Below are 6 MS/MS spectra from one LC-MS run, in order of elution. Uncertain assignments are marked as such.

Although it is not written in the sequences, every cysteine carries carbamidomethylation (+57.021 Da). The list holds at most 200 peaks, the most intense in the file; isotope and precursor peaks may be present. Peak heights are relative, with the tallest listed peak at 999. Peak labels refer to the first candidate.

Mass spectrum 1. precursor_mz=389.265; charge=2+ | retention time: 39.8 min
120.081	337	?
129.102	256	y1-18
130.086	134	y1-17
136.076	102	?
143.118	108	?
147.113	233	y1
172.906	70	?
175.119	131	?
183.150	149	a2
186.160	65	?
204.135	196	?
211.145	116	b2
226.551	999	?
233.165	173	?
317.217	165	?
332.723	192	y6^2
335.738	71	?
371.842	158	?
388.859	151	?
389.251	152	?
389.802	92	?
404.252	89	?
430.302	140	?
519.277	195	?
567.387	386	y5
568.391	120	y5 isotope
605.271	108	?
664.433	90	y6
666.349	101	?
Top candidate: LPPPLIK - 0.50
Probable second peptide in the scan: LFDSIGK/2 at m/z 390.22, with 204.135 (y2), 317.217 (y3), 404.252 (y4), 519.277 (y5), 666.349 (y6)

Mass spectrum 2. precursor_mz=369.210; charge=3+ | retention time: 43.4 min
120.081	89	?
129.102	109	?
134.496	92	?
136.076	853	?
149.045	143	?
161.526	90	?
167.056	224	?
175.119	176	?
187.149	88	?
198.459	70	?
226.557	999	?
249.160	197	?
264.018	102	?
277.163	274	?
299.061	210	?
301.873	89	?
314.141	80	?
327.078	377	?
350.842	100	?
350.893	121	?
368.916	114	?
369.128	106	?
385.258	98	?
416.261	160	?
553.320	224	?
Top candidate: none found

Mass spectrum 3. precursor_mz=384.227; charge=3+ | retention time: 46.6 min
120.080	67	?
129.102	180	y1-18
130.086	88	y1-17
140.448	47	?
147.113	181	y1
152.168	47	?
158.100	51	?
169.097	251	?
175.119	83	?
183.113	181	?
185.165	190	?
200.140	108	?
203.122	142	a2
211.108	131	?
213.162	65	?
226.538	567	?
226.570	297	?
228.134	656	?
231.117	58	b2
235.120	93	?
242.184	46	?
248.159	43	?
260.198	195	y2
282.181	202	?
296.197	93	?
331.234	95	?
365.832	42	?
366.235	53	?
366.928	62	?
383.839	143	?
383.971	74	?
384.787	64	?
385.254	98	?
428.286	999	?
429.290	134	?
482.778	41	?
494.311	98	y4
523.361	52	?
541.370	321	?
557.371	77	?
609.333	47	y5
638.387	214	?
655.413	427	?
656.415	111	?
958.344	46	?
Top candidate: MVVIVDPHLK - 0.85

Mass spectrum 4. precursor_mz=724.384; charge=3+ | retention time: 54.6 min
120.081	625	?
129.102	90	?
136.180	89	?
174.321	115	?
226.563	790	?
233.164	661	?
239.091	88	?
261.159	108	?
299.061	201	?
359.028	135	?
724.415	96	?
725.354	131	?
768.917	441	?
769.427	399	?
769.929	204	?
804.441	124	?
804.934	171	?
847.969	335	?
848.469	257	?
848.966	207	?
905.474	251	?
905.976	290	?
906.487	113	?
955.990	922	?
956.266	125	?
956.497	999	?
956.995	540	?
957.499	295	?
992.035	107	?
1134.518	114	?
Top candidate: not identified

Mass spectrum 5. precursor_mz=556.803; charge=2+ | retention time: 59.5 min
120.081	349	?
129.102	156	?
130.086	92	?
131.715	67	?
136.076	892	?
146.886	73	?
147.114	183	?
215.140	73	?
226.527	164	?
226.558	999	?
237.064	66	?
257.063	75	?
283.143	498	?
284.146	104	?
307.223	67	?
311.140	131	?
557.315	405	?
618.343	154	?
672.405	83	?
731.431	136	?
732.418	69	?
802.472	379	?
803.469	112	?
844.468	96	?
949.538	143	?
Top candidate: no confident match

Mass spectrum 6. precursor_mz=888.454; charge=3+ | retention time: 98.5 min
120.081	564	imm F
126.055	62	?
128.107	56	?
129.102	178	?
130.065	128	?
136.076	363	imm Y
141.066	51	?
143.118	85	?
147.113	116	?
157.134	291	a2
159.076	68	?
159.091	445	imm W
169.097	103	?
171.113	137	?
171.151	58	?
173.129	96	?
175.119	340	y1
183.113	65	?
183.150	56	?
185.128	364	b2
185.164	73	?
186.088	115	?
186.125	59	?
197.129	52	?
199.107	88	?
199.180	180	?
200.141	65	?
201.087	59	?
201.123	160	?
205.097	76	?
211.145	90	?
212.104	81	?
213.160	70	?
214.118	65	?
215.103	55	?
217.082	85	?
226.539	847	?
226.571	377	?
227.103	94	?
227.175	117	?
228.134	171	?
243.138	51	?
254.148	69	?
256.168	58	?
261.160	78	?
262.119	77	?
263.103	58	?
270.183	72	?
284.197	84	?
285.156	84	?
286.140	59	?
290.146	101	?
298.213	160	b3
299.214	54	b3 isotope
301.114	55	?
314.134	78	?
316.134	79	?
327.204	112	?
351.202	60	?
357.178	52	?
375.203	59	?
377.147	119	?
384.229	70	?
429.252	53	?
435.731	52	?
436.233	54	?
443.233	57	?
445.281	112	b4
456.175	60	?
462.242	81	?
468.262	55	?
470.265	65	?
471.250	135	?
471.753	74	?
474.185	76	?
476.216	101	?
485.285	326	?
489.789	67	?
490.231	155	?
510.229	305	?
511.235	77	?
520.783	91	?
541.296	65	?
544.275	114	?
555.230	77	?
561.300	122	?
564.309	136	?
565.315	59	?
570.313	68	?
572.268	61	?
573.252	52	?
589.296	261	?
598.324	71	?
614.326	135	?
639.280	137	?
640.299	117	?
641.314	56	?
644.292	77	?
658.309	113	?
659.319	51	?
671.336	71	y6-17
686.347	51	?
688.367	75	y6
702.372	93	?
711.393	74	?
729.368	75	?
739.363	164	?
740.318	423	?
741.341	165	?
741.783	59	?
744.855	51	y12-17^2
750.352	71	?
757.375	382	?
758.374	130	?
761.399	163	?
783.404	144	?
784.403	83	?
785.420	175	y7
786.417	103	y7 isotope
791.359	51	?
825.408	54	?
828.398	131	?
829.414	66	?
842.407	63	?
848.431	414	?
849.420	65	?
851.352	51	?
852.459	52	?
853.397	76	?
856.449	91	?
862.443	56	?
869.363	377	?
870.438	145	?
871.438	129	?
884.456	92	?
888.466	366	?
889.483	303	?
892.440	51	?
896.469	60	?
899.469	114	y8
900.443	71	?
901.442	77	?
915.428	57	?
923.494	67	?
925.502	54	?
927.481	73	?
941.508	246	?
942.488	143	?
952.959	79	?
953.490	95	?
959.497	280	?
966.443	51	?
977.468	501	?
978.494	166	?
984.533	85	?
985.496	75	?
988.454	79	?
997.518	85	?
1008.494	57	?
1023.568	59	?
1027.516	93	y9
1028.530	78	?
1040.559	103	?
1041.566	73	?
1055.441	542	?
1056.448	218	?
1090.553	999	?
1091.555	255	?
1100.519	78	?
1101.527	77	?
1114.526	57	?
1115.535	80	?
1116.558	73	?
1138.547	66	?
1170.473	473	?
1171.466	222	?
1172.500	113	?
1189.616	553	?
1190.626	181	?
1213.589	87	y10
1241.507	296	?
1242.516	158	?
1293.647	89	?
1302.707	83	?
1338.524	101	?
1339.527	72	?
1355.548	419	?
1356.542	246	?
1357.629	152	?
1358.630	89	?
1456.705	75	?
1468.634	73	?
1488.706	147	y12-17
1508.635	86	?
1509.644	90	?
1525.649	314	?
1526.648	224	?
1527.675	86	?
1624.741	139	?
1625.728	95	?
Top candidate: AIIFIPSELSSEYWQNPLQSNAR - 0.70
Probable second peptide in the scan: LASEADAVIAVVGLNADWETEGYDR/3 at m/z 888.77, with 290.146 (y2), 510.229 (y4), 740.318 (y6), 757.375 (b8), 869.363 (y7), 1040.559 (b11), 1055.441 (y8), 1170.473 (y9), 1241.507 (y10), 1355.548 (y11), 1468.634 (y12), 1525.649 (y13)

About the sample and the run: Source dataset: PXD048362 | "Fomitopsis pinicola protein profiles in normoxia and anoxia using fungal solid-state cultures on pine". Sampled organism(s): Fomitopsis pinicola. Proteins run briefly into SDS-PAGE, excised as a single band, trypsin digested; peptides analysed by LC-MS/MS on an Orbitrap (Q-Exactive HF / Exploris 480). Proteins were digested with trypsin. Acquired on Orbitrap Exploris 480.